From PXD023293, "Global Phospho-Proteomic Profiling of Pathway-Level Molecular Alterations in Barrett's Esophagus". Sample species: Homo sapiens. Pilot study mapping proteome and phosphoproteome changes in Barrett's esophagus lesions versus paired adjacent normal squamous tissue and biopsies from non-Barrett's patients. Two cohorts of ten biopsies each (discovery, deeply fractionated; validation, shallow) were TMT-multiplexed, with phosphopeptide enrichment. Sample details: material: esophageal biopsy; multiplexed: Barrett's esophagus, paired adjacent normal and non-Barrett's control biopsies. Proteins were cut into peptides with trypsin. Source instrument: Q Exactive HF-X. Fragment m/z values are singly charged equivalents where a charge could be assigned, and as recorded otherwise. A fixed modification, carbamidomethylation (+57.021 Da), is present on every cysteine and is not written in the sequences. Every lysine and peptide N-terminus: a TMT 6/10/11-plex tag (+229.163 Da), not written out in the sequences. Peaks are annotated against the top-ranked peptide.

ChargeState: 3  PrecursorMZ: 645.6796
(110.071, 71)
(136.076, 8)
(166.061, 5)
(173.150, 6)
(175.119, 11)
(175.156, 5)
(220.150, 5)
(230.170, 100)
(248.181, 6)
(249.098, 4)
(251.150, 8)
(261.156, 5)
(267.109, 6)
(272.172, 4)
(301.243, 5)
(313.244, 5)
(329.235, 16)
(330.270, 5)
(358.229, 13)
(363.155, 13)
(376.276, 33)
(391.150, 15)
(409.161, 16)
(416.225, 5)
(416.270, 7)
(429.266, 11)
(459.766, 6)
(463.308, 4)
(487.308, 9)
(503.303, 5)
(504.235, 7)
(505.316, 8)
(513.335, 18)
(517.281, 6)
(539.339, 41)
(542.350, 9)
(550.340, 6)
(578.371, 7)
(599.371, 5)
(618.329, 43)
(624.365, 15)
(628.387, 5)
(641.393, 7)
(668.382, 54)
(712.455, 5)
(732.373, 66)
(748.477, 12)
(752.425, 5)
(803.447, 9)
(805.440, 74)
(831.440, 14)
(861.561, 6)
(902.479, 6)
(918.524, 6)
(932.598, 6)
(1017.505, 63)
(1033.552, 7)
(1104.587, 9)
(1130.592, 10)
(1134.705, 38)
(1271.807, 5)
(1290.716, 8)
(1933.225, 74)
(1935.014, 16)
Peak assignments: y2 +KY = 539.339; y3 +E = 668.382; y4 +H = 805.440; y5 +L = 918.524; y5(2+) = 459.766; y6 +D = 1033.552; y6(2+) = 517.281; y7 +A = 1104.587; b1 +V = 329.235; b2 +S = 416.270; b3 +S = 503.303; b4 +D = 618.329; b5 +N = 732.373; b6 +V = 831.440; b7 +A = 902.479; b8 +D = 1017.505; b9 +L = 1130.592; a1 = 301.243; a6 = 803.447; prec = 1935.014; HE-H2O internal = 249.098; LH internal = 251.150; HE internal = 267.109; EK internal = 487.308; HEK internal = 624.365; imm H = 110.071; imm Y = 136.076; intact tag = 230.170
Possible identities:
- VSSDNVADLHEKY - 99%
Formula: C79[13C]8H137N19[15N]2O28 | Calculated mass: 1934.0151 Da | Mass error: +1.0 ppm | Share of listed intensity explained: 63% | Backbone bonds with an ion: 11 of 12 | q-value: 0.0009 | Protein's organism: Homo sapiens | Observed mass: 1934.017 Da | Residues whose order the peaks leave open: K12-Y13